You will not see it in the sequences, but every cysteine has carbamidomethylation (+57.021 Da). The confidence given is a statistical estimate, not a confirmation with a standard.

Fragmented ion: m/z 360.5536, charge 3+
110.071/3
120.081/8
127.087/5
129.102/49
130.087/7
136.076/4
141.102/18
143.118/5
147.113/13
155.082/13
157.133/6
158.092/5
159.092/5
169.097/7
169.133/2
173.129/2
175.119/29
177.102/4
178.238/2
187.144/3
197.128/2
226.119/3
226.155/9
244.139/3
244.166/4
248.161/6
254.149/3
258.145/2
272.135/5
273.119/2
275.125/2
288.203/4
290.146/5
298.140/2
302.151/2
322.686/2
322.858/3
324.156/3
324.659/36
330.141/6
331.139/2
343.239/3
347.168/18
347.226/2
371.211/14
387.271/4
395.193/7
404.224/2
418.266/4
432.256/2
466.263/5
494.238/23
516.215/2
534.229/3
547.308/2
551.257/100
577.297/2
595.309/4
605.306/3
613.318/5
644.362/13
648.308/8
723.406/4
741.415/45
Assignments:
| m/z | ion |
|---|---|
| 147.113 | y1 +K |
| 248.161 | y2 +T |
| 347.226 | y3 +V |
| 418.266 | y4 +A |
| 547.308 | y5 +E |
| 644.362 | y6 +P |
| 322.686 | y6++ |
| 741.415 | y7 +P |
| 371.211 | y7++ |
| 322.858 | y9+++ +PK |
| 129.102 | y1-H2O |
| 130.087 | y1-NH3 |
| 723.406 | y7-H2O |
Matches:
1. IPKPPEAVTK	99%
PTMs: none
Monoisotopic mass: 1078.6386 Da
Intensity explained: 29%
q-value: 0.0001
Order taken from the database: P2-K3
Looks chimeric with: APGFGDR, charge 2, m/z 360.18; its peaks: b2 169.097, y1 175.119, b3 226.119, y2 290.146, y3 347.168, y4 494.238, y5 551.257, y6 648.308

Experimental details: The specimen is from Moorella thermoacetica ATCC 39073. Sample details: strain: ATCC 39073. Digestion enzyme: trypsin. Tandem mass spectra were obtained on Orbitrap Fusion Lumos by means of HCD fragmentation.